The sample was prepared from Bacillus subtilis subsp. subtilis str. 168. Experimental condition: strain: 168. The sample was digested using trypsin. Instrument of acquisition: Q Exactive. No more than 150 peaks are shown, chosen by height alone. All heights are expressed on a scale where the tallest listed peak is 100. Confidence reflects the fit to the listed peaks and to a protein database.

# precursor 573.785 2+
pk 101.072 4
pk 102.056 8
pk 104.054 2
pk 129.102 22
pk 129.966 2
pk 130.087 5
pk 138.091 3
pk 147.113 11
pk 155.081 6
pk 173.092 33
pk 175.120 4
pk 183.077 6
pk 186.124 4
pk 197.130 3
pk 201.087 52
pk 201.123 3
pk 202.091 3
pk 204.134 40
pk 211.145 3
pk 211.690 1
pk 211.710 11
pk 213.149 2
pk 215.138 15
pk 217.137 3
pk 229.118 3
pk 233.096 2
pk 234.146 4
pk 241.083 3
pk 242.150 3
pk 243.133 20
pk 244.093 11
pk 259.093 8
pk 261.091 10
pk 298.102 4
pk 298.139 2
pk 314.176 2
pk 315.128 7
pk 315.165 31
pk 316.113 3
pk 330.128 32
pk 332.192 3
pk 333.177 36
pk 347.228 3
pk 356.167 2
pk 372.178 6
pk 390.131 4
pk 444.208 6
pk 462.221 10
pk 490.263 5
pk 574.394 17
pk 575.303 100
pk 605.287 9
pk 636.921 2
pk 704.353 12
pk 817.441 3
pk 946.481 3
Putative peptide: AEEIVDSAQGK
Confidence: 0.99
Alternative assignments: -
Mods: none
Molecular formula: C47H79N13O20
From protein: ATP phosphoribosyltransferase regulatory subunit (hisZ, O34459)
Order taken from the database: A1-E2, S7-A8
Fragment assignments:
- 201.087: b2
- 204.134: y2
- 173.092: a2
- 330.128: b3
- 315.165: y3-NH3
- 129.102: y1-H2O
- 243.133: int EI
- 215.138: int EI-CO
- 704.353: y7
- 147.113: y1
- 605.287: y6
- 102.056: immonium E
- 259.093: int EE
- 183.077: b2-H2O
- 372.178: int EEI
- 130.087: y1-NH3
- 490.263: y5
- 101.072: immonium Q
- 186.124: y2-H2O
- 241.083: int EE-H2O
- 332.192: y3
- 817.441: y8
- 946.481: y9
- 202.091: b2 isotope